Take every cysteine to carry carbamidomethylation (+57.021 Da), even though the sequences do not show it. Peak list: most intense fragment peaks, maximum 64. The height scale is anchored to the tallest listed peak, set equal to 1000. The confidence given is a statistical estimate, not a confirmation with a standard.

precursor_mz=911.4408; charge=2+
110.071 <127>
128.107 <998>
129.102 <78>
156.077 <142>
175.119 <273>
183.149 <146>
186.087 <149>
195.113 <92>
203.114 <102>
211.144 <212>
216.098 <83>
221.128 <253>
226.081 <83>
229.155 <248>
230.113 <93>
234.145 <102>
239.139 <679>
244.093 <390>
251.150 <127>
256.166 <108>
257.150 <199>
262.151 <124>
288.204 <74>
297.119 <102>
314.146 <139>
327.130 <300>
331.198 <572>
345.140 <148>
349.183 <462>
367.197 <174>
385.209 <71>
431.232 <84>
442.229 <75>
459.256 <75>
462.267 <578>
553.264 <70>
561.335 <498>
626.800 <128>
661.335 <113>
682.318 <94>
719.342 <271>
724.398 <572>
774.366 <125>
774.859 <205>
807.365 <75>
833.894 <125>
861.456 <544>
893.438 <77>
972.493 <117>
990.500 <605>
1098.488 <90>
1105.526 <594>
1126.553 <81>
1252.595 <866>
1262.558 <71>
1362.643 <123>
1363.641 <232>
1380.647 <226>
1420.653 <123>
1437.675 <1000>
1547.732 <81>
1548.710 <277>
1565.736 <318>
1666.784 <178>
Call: [+42.0106]-ITQGQFDEHYVLSSR
Match probability: 99%
Runners-up: nothing close
PTMs: acetylation on the N-terminus
Theoretical neutral mass: 1820.8693 Da
Intensity explained: 75%
Observed mass: 1820.867 Da
Residues whose order the peaks leave open: none
Fragment assignments:
110.071 <127> imm. H
128.107 <998> a1
129.102 <78> unassigned
156.077 <142> unassigned
175.119 <273> y1
183.149 <146> unassigned
186.087 <149> int QG
195.113 <92> unassigned
203.114 <102> unassigned
211.144 <212> unassigned
216.098 <83> unassigned
221.128 <253> unassigned
226.081 <83> unassigned
229.155 <248> a2
230.113 <93> int TQ
234.145 <102> unassigned
239.139 <679> b2-H2O
244.093 <390> unassigned
251.150 <127> unassigned
256.166 <108> unassigned
257.150 <199> b2
262.151 <124> y2
288.204 <74> unassigned
297.119 <102> unassigned
314.146 <139> int QGQ
327.130 <300> unassigned
331.198 <572> unassigned
345.140 <148> unassigned
349.183 <462> y3
367.197 <174> b3-H2O
385.209 <71> b3
431.232 <84> y7²⁺
442.229 <75> b4
459.256 <75> unassigned
462.267 <578> y4
553.264 <70> y9²⁺
561.335 <498> y5
626.800 <128> y10²⁺
661.335 <113> unassigned
682.318 <94> y11-NH3²⁺
719.342 <271> y12²⁺
724.398 <572> y6
774.366 <125> y13-H2O²⁺
774.859 <205> y13-NH3²⁺
807.365 <75> unassigned
833.894 <125> y14²⁺
861.456 <544> y7
893.438 <77> unassigned
972.493 <117> y8-H2O
990.500 <605> y8
1098.488 <90> b9
1105.526 <594> y9
1126.553 <81> unassigned
1252.595 <866> y10
1262.558 <71> unassigned
1362.643 <123> y11-H2O
1363.641 <232> unassigned
1380.647 <226> y11
1420.653 <123> y12-NH3
1437.675 <1000> y12
1547.732 <81> y13-H2O
1548.710 <277> y13-NH3
1565.736 <318> y13
1666.784 <178> y14

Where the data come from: Sample from Homo sapiens. Sample details: clinical group: histologically normal; time: adult; material: heart; extract: SDS-PAGE gel protein fractionation; method: gel fractionation, LTQ Orbitrap Elite; fraction: 14. The digesting enzyme was trypsin. Frag. method: HCD.